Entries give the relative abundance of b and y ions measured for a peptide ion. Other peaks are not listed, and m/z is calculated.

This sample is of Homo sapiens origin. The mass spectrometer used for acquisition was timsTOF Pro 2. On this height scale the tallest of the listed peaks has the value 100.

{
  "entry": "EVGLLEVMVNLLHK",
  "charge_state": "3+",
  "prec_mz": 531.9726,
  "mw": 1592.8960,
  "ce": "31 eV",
  "mass_to_charge": [723.451, 284.172, 624.383, 510.340, 854.492, 541.805, 512.308, 1082.603, 953.560, 641.350, 683.400, 598.347],
  "relInt": [100, 65, 49, 39, 38, 36, 31, 31, 27, 24, 24, 9],
  "annotation": ["y6", "y2", "y5", "y4", "y7", "y9²⁺", "b5", "y9", "y8", "b6", "y12²⁺", "y10²⁺"]
}

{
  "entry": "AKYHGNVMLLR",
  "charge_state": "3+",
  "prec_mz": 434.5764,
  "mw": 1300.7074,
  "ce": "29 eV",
  "mass_to_charge": [401.287, 532.328, 288.203, 631.396, 671.326, 470.263, 615.842, 802.460, 557.283, 939.519, 770.394, 745.439],
  "relInt": [100, 98, 63, 55, 50, 49, 48, 46, 38, 35, 32, 29],
  "annotation": ["y3", "y4", "y2", "y5", "b6", "y8²⁺", "y10²⁺", "y7", "b5", "y8", "b7", "y6"]
}

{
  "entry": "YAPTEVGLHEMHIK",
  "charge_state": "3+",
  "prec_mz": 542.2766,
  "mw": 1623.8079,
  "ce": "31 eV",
  "mass_to_charge": [657.339, 647.335, 964.503, 482.755, 397.703, 260.197, 532.289, 695.861, 454.245, 528.296, 596.811, 1293.662, 731.380, 1063.572, 794.398, 907.482, 397.256, 1192.614],
  "relInt": [100, 97, 75, 66, 65, 64, 52, 49, 48, 47, 47, 47, 38, 38, 31, 22, 21, 13],
  "annotation": ["y5", "y11²⁺", "y8", "y8²⁺", "y6²⁺", "y2", "y9²⁺", "y12²⁺", "y7²⁺", "y4", "y10²⁺", "y11", "y13²⁺", "y9", "y6", "y7", "y3", "y10"]
}

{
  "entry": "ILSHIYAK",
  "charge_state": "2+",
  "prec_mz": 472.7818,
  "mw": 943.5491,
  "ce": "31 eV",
  "mass_to_charge": [381.213, 494.297, 718.388, 831.472, 631.356],
  "relInt": [100, 73, 73, 59, 27],
  "annotation": ["y3", "y4", "y6", "y7", "y5"]
}

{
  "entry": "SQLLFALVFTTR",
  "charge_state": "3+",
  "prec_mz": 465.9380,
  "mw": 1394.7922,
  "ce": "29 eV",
  "mass_to_charge": [660.372, 807.472, 623.351, 377.214, 524.283],
  "relInt": [100, 82, 77, 65, 53],
  "annotation": ["b6", "y7", "y5", "y3", "y4"]
}

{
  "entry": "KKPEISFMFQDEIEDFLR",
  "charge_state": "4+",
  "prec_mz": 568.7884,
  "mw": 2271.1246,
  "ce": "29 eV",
  "mass_to_charge": [679.341, 288.203, 550.298, 554.797, 792.425, 961.518, 481.262, 435.271, 676.339, 830.477, 618.826, 740.861, 483.293, 1036.495, 921.468, 340.174, 683.409, 596.377, 1351.672, 1236.645, 1108.586],
  "relInt": [100, 41, 40, 40, 36, 36, 32, 31, 30, 27, 26, 25, 24, 24, 21, 20, 17, 16, 14, 13, 13],
  "annotation": ["y5", "y2", "y4", "b9²⁺", "y6", "b8", "b8²⁺", "y3", "b11²⁺", "b7", "b10²⁺", "b12²⁺", "b4", "y8", "y7", "y5²⁺", "b6", "b5", "b11", "b10", "b9"]
}

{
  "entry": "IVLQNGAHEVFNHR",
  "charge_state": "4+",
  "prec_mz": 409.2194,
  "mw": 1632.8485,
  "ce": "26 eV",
  "mass_to_charge": [590.784, 573.289, 469.733, 672.358, 654.813, 801.400],
  "relInt": [100, 65, 63, 63, 56, 40],
  "annotation": ["y10²⁺", "y4", "y7²⁺", "y5", "y11²⁺", "y6"]
}

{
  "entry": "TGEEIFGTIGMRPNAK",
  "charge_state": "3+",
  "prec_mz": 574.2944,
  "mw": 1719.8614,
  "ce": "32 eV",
  "mass_to_charge": [1191.630, 596.319, 522.785, 652.861, 288.119, 494.274, 717.382, 716.387, 773.409, 987.540, 585.347, 417.162, 443.750, 1044.562, 734.336, 781.903, 530.246, 810.414, 429.246, 1304.714, 677.314, 886.493, 646.819],
  "relInt": [100, 99, 92, 85, 70, 64, 53, 49, 47, 43, 41, 40, 40, 39, 37, 32, 30, 29, 28, 26, 24, 24, 14],
  "annotation": ["y11", "y11²⁺", "y10²⁺", "y12²⁺", "b3", "y9²⁺", "y13²⁺", "y6", "y7", "y9", "y5", "b4", "y8²⁺", "y10", "b7", "y14²⁺", "b5", "y15²⁺", "y4", "y12", "b6", "y8", "b12²⁺"]
}

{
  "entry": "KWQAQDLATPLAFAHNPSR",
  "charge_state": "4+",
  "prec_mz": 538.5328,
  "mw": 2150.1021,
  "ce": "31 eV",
  "mass_to_charge": [870.447, 555.296, 473.247, 899.448, 681.343, 610.306, 757.363, 443.240, 828.411, 1012.532],
  "relInt": [100, 93, 84, 84, 75, 73, 70, 66, 53, 8],
  "annotation": ["b7", "y10²⁺", "y4", "y8", "y6", "y5", "b6", "b3", "y7", "y9"]
}

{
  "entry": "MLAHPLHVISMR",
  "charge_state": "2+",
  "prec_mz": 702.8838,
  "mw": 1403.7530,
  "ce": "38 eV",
  "mass_to_charge": [506.276, 855.487, 605.344, 1089.599, 453.228, 800.424, 1273.720, 952.540, 742.403],
  "relInt": [100, 56, 52, 52, 45, 41, 41, 34, 21],
  "annotation": ["y4", "y7", "y5", "y9", "b4", "b7", "y11", "y8", "y6"]
}